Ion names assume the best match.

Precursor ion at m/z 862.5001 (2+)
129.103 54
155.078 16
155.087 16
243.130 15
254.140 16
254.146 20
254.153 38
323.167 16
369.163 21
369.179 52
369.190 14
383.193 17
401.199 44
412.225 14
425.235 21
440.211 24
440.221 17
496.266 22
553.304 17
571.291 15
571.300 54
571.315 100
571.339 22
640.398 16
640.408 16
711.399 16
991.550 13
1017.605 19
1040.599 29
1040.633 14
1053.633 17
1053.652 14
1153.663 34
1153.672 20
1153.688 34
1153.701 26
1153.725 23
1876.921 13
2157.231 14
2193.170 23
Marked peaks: 254.153 is b3-H2O | 369.179 is PGVD internal | 383.193 is b4-H2O | 401.199 is b4 | 440.211 is PGVDA internal | 553.304 is y6-H2O | 571.315 is y6 | 1040.599 is b10 | 1153.688 is b11
Proposed peptide: ASLELLEGKVLPGVDAL (60%) or another sequence or form (40%)
Neutral mass: 1722.986 Da

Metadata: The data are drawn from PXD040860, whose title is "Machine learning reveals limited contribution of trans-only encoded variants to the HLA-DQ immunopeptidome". The sample was prepared from Homo sapiens. Sample details: run type: fraction series; strain: IHW09043; material: HLA-homozygous B lymphoblastoid cells; medium: RPMI with 15% fetal bovine serum and sodium pyruvate; extract: HLA-DQ-bound peptides (SPVL3 antibody affinity eluate); fraction: RP-HPLC fraction 26. Protease treatment was omitted before the peptides were measured. The spectra were recorded on TripleTOF 5600.